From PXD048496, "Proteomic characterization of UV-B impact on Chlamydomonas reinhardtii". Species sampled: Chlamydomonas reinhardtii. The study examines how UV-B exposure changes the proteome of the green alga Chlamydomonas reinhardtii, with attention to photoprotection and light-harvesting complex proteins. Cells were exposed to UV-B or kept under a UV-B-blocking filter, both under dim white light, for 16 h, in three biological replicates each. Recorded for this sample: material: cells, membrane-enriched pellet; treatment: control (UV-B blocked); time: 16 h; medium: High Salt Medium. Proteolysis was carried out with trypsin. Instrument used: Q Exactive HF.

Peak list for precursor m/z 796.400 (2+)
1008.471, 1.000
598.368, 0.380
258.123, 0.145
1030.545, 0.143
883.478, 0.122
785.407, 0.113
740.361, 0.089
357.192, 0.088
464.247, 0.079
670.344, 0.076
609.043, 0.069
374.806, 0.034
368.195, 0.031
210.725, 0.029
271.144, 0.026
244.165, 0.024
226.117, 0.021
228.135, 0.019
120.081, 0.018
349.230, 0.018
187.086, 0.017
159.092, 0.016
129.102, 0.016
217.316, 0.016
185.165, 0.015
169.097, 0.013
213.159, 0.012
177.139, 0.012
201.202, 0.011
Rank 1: AWVLNPGDGAFYGPK
ID confidence: 0.90
PTMs: none
Monoisotopic mass: 1590.7831 Da
Protein: threonine--tRNA ligase (CHLRE_06g273300v5, A0A2K3DNH7)
Protein positions: 492-506
Taxon: Chlamydomonas reinhardtii
Precursor neutral mass: 1590.785 Da
Matched peaks:
120.08  imm F
129.10  y1-18
159.09  imm W
185.17  internal VL-28
213.16  internal VL
228.14  internal LN
244.17  y2
258.12  b2
357.19  b3
464.25  y4
1008.47  y10